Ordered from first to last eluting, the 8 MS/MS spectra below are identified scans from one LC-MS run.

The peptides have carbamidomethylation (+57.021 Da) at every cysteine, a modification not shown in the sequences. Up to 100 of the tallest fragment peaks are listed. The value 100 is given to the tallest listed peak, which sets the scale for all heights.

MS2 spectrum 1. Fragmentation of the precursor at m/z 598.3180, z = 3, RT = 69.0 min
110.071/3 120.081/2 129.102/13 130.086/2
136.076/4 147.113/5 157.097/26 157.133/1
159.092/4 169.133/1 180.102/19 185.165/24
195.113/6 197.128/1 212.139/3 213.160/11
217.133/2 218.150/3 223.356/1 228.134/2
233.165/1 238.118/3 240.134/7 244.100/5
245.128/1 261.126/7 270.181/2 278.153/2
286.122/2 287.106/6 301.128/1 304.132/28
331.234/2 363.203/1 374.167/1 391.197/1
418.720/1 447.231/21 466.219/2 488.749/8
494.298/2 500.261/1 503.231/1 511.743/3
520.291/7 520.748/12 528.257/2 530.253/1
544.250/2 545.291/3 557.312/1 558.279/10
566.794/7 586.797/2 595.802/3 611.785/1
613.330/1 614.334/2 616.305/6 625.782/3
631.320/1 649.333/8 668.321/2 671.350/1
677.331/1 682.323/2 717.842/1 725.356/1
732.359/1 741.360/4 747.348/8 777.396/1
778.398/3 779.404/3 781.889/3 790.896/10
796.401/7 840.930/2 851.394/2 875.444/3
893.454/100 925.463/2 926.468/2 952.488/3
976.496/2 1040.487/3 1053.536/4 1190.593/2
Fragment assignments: 147.113 (y1+); 218.150 (y2+); 331.234 (y3+); 494.298 (y4+); 952.488 (y8+); 1053.536 (y9+); 1190.593 (y10+); 595.802 (y10++); 677.331 (y11++); 741.360 (y13++); 790.896 (y14++); 213.160 (b2+); 129.102 (y1-H2O+); 130.086 (y1-NH3+); 614.334 (y5-NH3+); 586.797 (y10-H2O++); 668.321 (y11-H2O++); 732.359 (y13-H2O++); 781.889 (y14-H2O++); 185.165 (a2+); 110.071 (H immonium); 120.081 (F immonium); 136.076 (Y immonium)
Proposed peptide: LVVGAYHTSFSHYLAK
Probability correct: 99%
Chemical formula: C85H125N21O22
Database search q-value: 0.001
Protein match: Ammonium-dependent carbamoyl phosphate synthetase (A0A0F7SR08)
Peptide ends: one end was not made by the enzyme

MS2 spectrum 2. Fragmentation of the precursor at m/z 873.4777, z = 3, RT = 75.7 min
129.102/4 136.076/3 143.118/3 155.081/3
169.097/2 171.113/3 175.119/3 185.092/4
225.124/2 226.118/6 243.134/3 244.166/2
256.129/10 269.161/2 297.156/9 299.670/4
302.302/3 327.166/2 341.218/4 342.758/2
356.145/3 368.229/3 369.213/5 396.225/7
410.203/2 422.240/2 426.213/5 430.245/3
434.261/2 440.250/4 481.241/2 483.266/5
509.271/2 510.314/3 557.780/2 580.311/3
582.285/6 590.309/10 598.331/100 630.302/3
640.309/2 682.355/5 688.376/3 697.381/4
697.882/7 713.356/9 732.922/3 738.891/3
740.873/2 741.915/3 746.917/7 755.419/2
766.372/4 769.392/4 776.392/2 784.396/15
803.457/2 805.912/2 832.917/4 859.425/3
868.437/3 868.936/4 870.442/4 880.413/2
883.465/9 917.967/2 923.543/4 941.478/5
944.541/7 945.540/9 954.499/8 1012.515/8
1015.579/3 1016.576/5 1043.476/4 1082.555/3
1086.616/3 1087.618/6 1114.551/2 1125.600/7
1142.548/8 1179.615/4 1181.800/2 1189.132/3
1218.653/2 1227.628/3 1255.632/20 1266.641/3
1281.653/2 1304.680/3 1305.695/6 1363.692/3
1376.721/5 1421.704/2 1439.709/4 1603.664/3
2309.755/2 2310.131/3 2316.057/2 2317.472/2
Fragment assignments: 175.119 (y1+); 510.314 (y4+); 769.392 (y7+); 870.442 (y8+); 941.478 (y9+); 1012.515 (y10+); 1125.600 (y11+); 923.543 (b8+); 697.381 (b13++); 746.917 (b14++); 803.457 (b15++); 1179.615 (y23-H2O++); 1376.721 (b13-NH3+); 688.376 (b13-H2O++); 697.882 (b13++ iso1)
Proposed peptide: KIGQVLFHPTASNVLAATSGDHVVR at M+1
Probability correct: 90%
Chemical formula: C116H189N35O34
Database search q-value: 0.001
Protein match: Coronin (A0A0F7SSY7)

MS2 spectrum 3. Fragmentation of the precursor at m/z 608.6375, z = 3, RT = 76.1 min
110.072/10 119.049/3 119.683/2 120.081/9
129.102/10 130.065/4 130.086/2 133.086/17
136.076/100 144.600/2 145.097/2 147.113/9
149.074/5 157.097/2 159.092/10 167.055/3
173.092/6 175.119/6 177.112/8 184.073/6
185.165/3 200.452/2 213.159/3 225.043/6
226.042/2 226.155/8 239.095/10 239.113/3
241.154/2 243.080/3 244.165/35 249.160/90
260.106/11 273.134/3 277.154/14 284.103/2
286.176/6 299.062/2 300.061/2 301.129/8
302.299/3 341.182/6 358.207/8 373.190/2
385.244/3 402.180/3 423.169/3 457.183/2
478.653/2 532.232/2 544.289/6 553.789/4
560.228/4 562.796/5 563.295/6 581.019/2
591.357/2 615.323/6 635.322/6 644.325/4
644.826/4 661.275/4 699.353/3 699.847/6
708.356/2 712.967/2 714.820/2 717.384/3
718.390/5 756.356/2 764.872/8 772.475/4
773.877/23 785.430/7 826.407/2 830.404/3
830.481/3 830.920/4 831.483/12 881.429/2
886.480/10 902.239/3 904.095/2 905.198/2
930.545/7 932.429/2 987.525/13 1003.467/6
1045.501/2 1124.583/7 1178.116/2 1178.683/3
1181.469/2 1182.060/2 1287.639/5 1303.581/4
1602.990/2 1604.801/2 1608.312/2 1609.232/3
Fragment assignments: 147.113 (y1+); 244.165 (y2+); 358.207 (y3+); 544.289 (y4+); 615.323 (y5+); 785.430 (y7+); 886.480 (y8+); 987.525 (y9+); 1124.583 (y10+); 562.796 (y10++); 1287.639 (y11+); 644.325 (y11++); 708.356 (y12++); 773.877 (y13++); 277.154 (b2+); 129.102 (y1-H2O+); 130.086 (y1-NH3+); 226.155 (y2-H2O+); 341.182 (y3-NH3+); 553.789 (y10-H2O++); 635.322 (y11-H2O++); 699.353 (y12-H2O++); 699.847 (y12-NH3++); 764.872 (y13-H2O++); 249.160 (a2+); 239.113 (internal HT); 260.106 (internal MQ); 273.134 (internal YH-CO); 301.129 (internal YH); 373.190 (internal IMQ); 402.180 (internal YHT); 423.169 (internal MQY); 560.228 (internal MQYH); 110.072 (H immonium); 136.076 (Y immonium); 159.092 (W immonium); 563.295 (y10++ iso1); 644.826 (y11++ iso1)
Proposed peptide: YIMQYHTTGLAWNPK at M+1
Probability correct: 99%
Chemical formula: C85H123N21O22S
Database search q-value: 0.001
Protein match: Adenylyl cyclase-associated protein (A0A0F7ST07)

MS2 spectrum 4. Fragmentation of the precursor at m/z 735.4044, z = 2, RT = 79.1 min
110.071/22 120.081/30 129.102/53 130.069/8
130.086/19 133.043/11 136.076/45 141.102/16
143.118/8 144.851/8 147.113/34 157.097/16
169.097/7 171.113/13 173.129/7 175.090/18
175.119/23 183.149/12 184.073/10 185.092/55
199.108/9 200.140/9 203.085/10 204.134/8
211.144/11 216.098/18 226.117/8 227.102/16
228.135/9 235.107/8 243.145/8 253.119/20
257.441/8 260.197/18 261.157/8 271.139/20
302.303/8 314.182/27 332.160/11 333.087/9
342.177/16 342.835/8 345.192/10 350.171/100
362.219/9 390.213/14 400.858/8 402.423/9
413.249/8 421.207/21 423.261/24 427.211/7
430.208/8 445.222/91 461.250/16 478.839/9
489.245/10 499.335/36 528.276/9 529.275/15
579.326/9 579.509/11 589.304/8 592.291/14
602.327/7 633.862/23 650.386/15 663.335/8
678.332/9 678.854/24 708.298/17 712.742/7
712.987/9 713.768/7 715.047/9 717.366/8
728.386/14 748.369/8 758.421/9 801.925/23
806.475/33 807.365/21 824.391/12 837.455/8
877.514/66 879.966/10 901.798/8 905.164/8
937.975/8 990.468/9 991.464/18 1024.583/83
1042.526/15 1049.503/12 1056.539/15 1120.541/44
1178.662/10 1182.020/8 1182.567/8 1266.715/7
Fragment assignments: 147.113 (y1+); 260.197 (y2+); 423.261 (y3+); 650.386 (y5+); 806.475 (y7+); 877.514 (y8+); 1024.583 (y9+); 1266.715 (y10+); 633.862 (y10++); 203.085 (b2+); 445.222 (b3+); 592.291 (b4+); 129.102 (y1-H2O+); 130.086 (y1-NH3+); 427.211 (b3-H2O+); 175.090 (a2+); 228.135 (internal AGV); 271.139 (internal GVN); 342.177 (internal AGVN); 461.250 (internal AK[GG]F); 120.081 (F immonium); 136.076 (Y immonium)
Proposed peptide: MAK[GG]FAGVNLYIK at M+1
Probability correct: 99%
Chemical formula: C68H109N17O17S
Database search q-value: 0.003
Protein match: Polyadenylate-binding protein (A0A0F7SJR2)

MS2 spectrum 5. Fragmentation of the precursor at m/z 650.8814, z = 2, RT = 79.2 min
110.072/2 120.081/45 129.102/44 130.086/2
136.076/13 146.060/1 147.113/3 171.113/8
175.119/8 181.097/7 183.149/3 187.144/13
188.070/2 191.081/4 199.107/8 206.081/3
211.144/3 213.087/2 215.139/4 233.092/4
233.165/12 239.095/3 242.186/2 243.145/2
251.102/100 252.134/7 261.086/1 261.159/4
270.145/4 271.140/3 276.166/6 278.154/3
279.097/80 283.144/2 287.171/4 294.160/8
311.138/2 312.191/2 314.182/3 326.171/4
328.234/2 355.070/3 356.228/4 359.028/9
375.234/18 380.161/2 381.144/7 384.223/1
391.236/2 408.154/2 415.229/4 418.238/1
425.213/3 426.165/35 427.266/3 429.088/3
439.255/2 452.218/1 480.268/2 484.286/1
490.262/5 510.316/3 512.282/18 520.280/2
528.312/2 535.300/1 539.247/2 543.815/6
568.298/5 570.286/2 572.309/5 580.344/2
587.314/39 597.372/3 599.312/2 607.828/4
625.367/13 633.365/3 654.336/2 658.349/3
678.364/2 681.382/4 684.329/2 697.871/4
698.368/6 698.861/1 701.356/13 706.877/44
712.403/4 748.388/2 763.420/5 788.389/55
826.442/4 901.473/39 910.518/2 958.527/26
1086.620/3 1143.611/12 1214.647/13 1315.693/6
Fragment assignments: 147.113 (y1+); 278.154 (y2+); 391.236 (y3+); 520.280 (y4+); 633.365 (y5+); 748.388 (y6+); 958.527 (y8+); 1086.620 (y9+); 543.815 (y9++); 215.139 (b2+); 910.518 (b8+); 129.102 (y1-H2O+); 130.086 (y1-NH3+); 535.300 (y9-NH3++); 187.144 (a2+)
Proposed peptide: TLKPLDIEIMK
Probability correct: 90%
Chemical formula: C59H105N13O17S
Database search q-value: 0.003
Protein match: Probable cdc12-septin (A0A0F7SNR8)
Peptide ends: one end was not made by the enzyme

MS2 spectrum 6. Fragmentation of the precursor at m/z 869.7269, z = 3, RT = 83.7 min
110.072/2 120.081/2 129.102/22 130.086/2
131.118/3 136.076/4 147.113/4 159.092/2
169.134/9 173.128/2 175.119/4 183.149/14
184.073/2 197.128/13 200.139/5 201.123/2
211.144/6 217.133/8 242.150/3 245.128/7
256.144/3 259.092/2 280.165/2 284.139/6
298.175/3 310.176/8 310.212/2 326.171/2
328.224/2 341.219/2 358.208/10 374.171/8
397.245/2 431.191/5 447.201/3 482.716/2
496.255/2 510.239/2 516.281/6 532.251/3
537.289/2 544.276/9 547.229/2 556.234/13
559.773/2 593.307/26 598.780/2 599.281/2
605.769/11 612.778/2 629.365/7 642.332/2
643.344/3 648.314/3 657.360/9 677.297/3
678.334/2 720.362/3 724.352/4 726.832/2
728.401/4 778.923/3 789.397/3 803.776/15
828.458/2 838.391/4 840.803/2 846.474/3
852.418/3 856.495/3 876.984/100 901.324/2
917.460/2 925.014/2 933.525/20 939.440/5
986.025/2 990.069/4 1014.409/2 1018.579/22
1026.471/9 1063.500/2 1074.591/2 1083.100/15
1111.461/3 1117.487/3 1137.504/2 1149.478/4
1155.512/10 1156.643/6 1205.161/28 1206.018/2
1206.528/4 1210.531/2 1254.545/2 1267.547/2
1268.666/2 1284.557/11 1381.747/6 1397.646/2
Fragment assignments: 147.113 (y1+); 310.176 (y2+); 496.255 (y3+); 593.307 (y4+); 724.352 (y5+); 838.391 (y6+); 939.440 (y7+); 1026.471 (y8+); 1155.512 (y9+); 1284.557 (y10+); 1397.646 (y11+); 1149.478 (y19++); 1206.018 (y20++); 1254.545 (y21++); 197.128 (b2+); 310.212 (b3+); 397.245 (b4+); 1063.500 (b10+); 532.251 (b10++); 1210.531 (b11+); 605.769 (b11++); 726.832 (b13++); 129.102 (y1-H2O+); 130.086 (y1-NH3+); 1137.504 (y9-H2O+); 1117.487 (y19-CH4SO++); 169.134 (a2+); 280.165 (internal PIS-H2O); 298.175 (internal PIS); 447.201 (internal PWY); 678.334 (internal PISGWH); 110.072 (H immonium); 136.076 (Y immonium); 159.092 (W immonium); 1206.528 (y20++ iso1)
Proposed peptide: VPISGWHGDNM[Oxidation]IEESTNMPWYK
Probability correct: 99%
Chemical formula: C116H167N29O36S2
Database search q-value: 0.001
Peptide ends: one end was not made by the enzyme

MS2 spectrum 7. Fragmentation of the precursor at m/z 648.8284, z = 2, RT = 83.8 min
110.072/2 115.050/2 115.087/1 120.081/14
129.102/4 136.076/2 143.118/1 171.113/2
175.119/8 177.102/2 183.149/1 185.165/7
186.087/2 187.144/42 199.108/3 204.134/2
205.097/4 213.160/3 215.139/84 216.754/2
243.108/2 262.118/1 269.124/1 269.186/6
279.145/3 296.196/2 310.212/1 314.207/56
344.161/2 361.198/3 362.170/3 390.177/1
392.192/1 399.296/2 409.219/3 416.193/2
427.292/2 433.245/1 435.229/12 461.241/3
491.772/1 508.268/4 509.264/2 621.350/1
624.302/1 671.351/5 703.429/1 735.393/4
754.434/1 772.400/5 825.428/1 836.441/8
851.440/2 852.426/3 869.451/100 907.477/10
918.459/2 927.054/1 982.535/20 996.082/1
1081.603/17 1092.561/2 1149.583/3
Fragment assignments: 175.119 (y1+); 361.198 (y2+); 508.268 (y3+); 621.350 (y4+); 735.393 (y5+); 836.441 (y6+); 907.477 (y7+); 1092.561 (y9+); 1149.583 (y10+); 205.097 (b2+); 262.118 (b3+); 390.177 (b4+); 509.264 (y8-H2O++); 177.102 (a2+); 120.081 (F immonium)
Proposed peptide: FGGQATNIFWR
Probability correct: 90%
Chemical formula: C61H85N17O15
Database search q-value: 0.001
Protein match: NADH:ubiquinone reductase (non-electrogenic) (A0A0F7SUR1)
Peptide ends: one end was not made by the enzyme

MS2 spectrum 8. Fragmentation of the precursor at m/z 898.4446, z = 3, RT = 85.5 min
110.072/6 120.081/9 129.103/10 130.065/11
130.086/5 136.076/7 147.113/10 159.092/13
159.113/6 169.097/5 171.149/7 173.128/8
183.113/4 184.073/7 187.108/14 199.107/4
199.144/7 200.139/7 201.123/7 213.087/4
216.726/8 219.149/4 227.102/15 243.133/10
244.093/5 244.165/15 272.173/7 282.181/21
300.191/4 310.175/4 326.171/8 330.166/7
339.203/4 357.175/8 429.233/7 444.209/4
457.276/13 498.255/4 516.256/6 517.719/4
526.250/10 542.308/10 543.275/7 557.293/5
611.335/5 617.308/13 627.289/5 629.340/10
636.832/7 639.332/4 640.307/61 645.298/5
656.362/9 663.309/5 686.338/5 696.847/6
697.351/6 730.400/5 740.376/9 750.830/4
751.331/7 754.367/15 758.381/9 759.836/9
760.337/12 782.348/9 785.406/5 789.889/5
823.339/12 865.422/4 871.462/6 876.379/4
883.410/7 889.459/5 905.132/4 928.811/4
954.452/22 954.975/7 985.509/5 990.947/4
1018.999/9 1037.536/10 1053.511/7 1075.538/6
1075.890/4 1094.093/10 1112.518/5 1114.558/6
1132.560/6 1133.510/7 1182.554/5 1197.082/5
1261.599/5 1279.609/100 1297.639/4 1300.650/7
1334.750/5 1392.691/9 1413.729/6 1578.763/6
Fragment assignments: 147.113 (y1+); 457.276 (y4+); 617.308 (y5+); 754.367 (y6+); 883.410 (y7+); 954.452 (y8+); 1053.511 (y9+); 1182.554 (y10+); 1279.609 (y11+); 640.307 (y11++); 1392.691 (y12+); 696.847 (y12++); 1578.763 (y13+); 789.889 (y13++); 1018.999 (y16++); 1075.538 (y17++); 1132.560 (y18++); 1197.082 (y19++); 187.108 (b2+); 300.191 (b3+); 429.233 (b4+); 543.275 (b5+); 656.362 (b6+); 785.406 (b7+); 1300.650 (b10+); 1413.729 (b11+); 129.103 (y1-H2O+); 130.086 (y1-NH3+); 1261.599 (y11-H2O+); 169.097 (b2-H2O+); 282.181 (b3-H2O+); 526.250 (b5-NH3+); 639.332 (b6-NH3+); 159.113 (a2+); 173.128 (internal SL-CO); 183.113 (internal SL-H2O); 199.107 (internal PE-CO); 201.123 (internal SL); 227.102 (internal PE); 243.133 (internal LE); 244.093 (internal EN); 326.171 (internal PEV); 330.166 (internal SLE); 357.175 (internal LEN); 444.209 (internal SLEN); 516.256 (internal SK[GG]W); 542.308 (internal K[GG]WI); 629.340 (internal SK[GG]WI); 645.298 (internal ESK[GG]W); 663.309 (internal PEVAEH); 110.072 (H immonium); 159.092 (W immonium); 697.351 (y12++ iso1)
Proposed peptide: VSLENIESK[GG]WIPEVAEHCPNVK at M+1
Probability correct: 90%
Chemical formula: C118H186N32O38S
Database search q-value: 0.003
Protein match: GTP-binding protein RHO3 (A0A0F7SI86)

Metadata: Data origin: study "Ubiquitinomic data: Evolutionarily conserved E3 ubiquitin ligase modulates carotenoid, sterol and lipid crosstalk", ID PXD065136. The material is from Phaffia rhodozyma. Conditions of this sample: strain: CBS 6938; genotype: wild type; material: cells; time: 12 h culture; extract: K-ε-GG ubiquitin remnant peptide enrichment. Digest: trypsin. Peptides were fragmented with HCD and the spectra were recorded on Q Exactive HF-X.